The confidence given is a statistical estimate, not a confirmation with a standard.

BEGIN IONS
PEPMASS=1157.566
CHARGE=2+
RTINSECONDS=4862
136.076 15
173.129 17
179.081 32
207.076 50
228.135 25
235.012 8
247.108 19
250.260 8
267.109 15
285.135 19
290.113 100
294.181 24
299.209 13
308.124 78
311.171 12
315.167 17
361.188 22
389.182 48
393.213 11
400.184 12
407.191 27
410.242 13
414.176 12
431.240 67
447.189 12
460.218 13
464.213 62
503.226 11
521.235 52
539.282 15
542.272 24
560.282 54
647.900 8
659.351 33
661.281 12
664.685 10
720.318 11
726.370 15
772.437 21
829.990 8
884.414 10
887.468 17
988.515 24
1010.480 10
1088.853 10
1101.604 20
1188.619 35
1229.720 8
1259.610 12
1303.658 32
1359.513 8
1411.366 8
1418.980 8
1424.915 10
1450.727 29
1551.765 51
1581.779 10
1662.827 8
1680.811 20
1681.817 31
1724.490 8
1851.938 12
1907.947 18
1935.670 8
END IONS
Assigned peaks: {"294.181": "y2", "431.240": "y3", "560.282": "y4", "659.351": "y5", "772.437": "y6", "887.468": "y7", "988.515": "y8", "1101.604": "y9", "1188.619": "y10", "1303.658": "y11", "1450.727": "y12", "1551.765": "y13", "1680.811": "y14", "1907.947": "y17", "207.076": "b1", "308.124": "b2", "407.191": "b3", "464.213": "b4", "521.235": "b5", "542.272": "y4-H2O", "1662.827": "y14-H2O", "290.113": "b2-H2O", "389.182": "b3-H2O", "503.226": "b5-H2O", "179.081": "a1", "228.135": "int GGL", "267.109": "int EH", "285.135": "int HF", "315.167": "int TVGG", "414.176": "int EHF", "136.076": "imm(Y)", "1681.817": "y14 13C"}
Call: (+43.01)-YTVGGLETFDSLTDLVEHFK [99%]
Elemental formula: C105H156N24O35; Theoretical neutral mass: 2313.1165 Da; Share of listed intensity explained: 75%; Backbone bonds with an ion: 18 of 19; From protein: Tyrosine-protein phosphatase non-receptor type 6 (PTPN6, P29350); Location: 176-195; Precursor neutral mass: 2313.117 Da

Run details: The sample is from Homo sapiens. Experimental condition: clinical group: histologically normal; time: adult; material: CD4+ T cells; extract: basic reversed-phase peptide fractionation; method: basic reversed-phase fractionation, LTQ Orbitrap Elite; fraction: 13. Proteins were proteolysed with trypsin. Spectra were acquired by HCD fragmentation.